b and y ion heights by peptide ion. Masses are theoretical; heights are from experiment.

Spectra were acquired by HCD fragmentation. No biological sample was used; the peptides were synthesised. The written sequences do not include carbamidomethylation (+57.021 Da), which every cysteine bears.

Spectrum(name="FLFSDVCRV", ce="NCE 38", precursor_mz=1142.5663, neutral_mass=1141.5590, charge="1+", moz=np.array([261.160,434.218,533.286,1025.487,610.287,408.228,274.187,648.313]), int=np.array([1000,774,660,168,161,157,105,72]), ion=["b2+","y3+","y4+","b8+","b5+","b3+","y2+","y5+"])

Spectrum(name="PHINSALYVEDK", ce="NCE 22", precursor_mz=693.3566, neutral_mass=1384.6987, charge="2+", moz=np.array([235.119,1151.594,644.830,1038.510,348.203,262.140,1124.573,995.531,896.462,653.314,733.399,391.182,924.467,1239.600,490.251,147.113,462.246,837.435,620.304,620.315,766.398,1288.653,549.278]), int=np.array([1000,967,803,545,198,175,151,138,129,126,122,117,112,111,81,78,73,63,61,61,53,41,23]), ion=["b2+","y10+","y11++","y9+","b3+","y2+","b10+","b9+","b8+","y5+","b7+","y3+","y8+","b11+","y4+","y1+","b4+","y7+","b11++","b6+","y6+","y11+","b5+"])

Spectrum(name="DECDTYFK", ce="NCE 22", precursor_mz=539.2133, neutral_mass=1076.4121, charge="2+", moz=np.array([833.350,245.077,673.319,417.179,294.181,147.113,558.292,405.107,457.245,481.700,621.182,931.314,520.134,784.245,962.392]), int=np.array([1000,495,291,188,118,103,96,91,67,42,34,33,28,24,3]), ion=["y6+","b2+","y5+","y6++","y2+","y1+","y4+","b3+","y3+","y7++","b5+","b7+","b4+","b6+","y7+"])

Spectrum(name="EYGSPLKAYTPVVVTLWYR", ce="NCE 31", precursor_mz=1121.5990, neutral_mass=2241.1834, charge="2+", moz=np.array([1132.651,1467.799,1396.762,1233.699,1595.894,846.436,903.519,798.451,738.393,175.119,837.462,1009.499,524.262,1806.031,936.530,647.304,1110.547,1057.078,338.182,437.167,775.398,975.546,534.219,293.113,947.035,350.135,637.346,1708.979,1035.599,1306.668,1504.805,703.372]), int=np.array([1000,999,754,560,249,239,238,162,152,147,121,118,108,96,96,89,86,84,82,79,76,64,57,56,55,47,44,38,32,29,24,23]), ion=["y9+","y12+","y11+","y10+","y13+","b8+","y15++","y13++","y5+","y1+","y6+","b9+","y3+","y15+","y7+","b6+","b10+","y18++","y2+","b4+","b7+","y17++","b5+","b2+","y16++","b3+","y4+","y14+","y8+","b12+","b14+","b13++"])

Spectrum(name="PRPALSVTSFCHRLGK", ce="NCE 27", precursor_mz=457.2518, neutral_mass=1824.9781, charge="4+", moz=np.array([553.282,646.332,502.758,422.251,622.367,602.816,535.335,147.113,459.242,311.687,159.113,369.191,610.378,361.221,721.436,211.629,254.161,268.171,317.218,770.409,204.131,204.134,473.319,402.213,917.477,560.631,1004.509,385.708]), int=np.array([1000,307,268,265,229,201,176,140,119,117,77,58,56,48,46,41,35,32,29,28,25,25,24,21,20,18,17,15]), ion=["y9++","y11++","y8++","b4+","b6+","y10++","b5+","y1+","y7++","b6++","y3++","y9+++","y5+","b7++","b7+","b4++","b2+","b5++","y3+","y6+","y5+++","y2+","y4+","y10+++","y7+","b15+++","y8+","y6++"])

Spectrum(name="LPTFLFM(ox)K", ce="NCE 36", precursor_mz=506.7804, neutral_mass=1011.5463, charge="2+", moz=np.array([802.417,701.369,441.217,294.148,450.238,554.301,147.113,459.260,211.144,899.470,312.192,572.344]), int=np.array([1000,859,800,723,676,581,445,360,303,223,75,23]), ion=["y6+","y5+","y3+","y2+","y7++","y4+","y1+","b4+","b2+","y7+","b3+","b5+"])

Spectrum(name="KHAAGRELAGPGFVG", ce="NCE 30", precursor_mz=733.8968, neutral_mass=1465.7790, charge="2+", moz=np.array([646.847,1201.632,669.849,696.381,573.312,1130.595,266.161,991.543,934.522,476.250,533.272,1059.558,863.485,337.198,175.108,1145.617,1338.691,544.802,1292.686,408.235,496.275,604.309,750.401,322.176,717.393,467.764,621.358]), int=np.array([1000,631,616,583,371,267,252,218,200,150,147,126,122,122,100,77,69,66,60,52,47,43,41,28,21,20,15]), ion=["b13++","y13+","y14++","b14++","b12++","y12+","b2+","b10+","b9+","y5+","y6+","y11+","b8+","b3+","y2+","b12+","y14+","b11++","b13+","b4+","b10++","y7+","b7+","y3+","y8+","b9++","b6+"])

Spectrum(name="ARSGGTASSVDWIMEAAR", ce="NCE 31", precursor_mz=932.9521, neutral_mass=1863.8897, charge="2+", moz=np.array([989.465,876.440,175.119,317.193,1548.711,1335.636,991.467,1690.785,1175.544,1288.628,1264.599,1177.567,577.276,874.438,588.276,688.337,774.859,1419.669,690.360,1619.748,601.305,1550.727,1090.535,644.818,228.146,1493.705,246.156,495.236]), int=np.array([1000,917,398,240,140,135,130,127,125,125,122,108,100,94,79,72,70,60,59,57,54,54,54,53,53,48,43,41]), ion=["b11+","y7+","y1+","y3+","b15+","y12+","y8+","b17+","b12+","b13+","y11+","y10+","y5+","b10+","b12++","b8+","b15++","b14+","y6+","b16+","b7+","y15+","y9+","b13++","b2+","y14+","y2+","b11++"])

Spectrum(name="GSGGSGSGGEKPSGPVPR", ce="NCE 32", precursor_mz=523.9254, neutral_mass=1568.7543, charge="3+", moz=np.array([713.358,612.820,709.399,656.336,684.847,540.793,584.309,145.061,355.203,612.346,202.082,525.314,419.251,272.172,259.104,837.494,346.136,468.293,1080.580,175.119,234.650,483.772,966.537,1023.558]), int=np.array([1000,844,817,562,455,441,397,271,186,121,103,103,97,82,80,66,54,52,34,32,28,18,13,13]), ion=["y16++","y13++","y7+","y14++","y15++","y11++","y12++","b2+","y7++","y6+","b3+","y5+","y8++","y2+","b4+","y8+","b5+","y4+","y11+","y1+","y4++","y9++","y9+","y10+"])

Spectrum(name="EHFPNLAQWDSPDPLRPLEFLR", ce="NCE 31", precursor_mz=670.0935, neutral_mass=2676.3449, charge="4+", moz=np.array([570.848,720.404,870.957,777.917,676.888,934.986,738.357,625.273,677.398,414.177,809.394,937.453,267.109,175.119,774.451,369.682,405.201,628.362,435.271,451.594,970.505,313.140,480.605,469.230,562.270,1140.689,804.422,380.901]), int=np.array([1000,675,626,566,341,279,269,239,223,203,203,176,83,69,62,61,47,47,46,37,29,19,16,15,14,11,10,9]), ion=["y9++","y12++","y14++","y13++","y11++","y15++","b6+","b5+","y5+","b3+","b7+","b8+","b2+","y1+","y6+","b6++","b7++","y10++","y3+","y11+++","y16++","b5++","y12+++","b8++","b9++","y9+","y20+++","y9+++"])

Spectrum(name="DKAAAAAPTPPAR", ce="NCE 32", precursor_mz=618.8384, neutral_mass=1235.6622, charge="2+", moz=np.array([638.362,780.436,851.473,993.548,922.510,709.399,599.315,244.129,315.166,386.203,528.278,457.241,440.262,561.325,175.119,797.415,541.309,343.209,1062.558,355.203,319.685]), int=np.array([1000,654,542,527,491,489,257,200,196,196,185,179,120,72,39,28,27,22,13,10,10]), ion=["y6+","y8+","y9+","y11+","y10+","y7+","b7+","b2+","b3+","b4+","b6+","b5+","y4+","y12++","y1+","b9+","y5+","y3+","b12+","y7++","y6++"])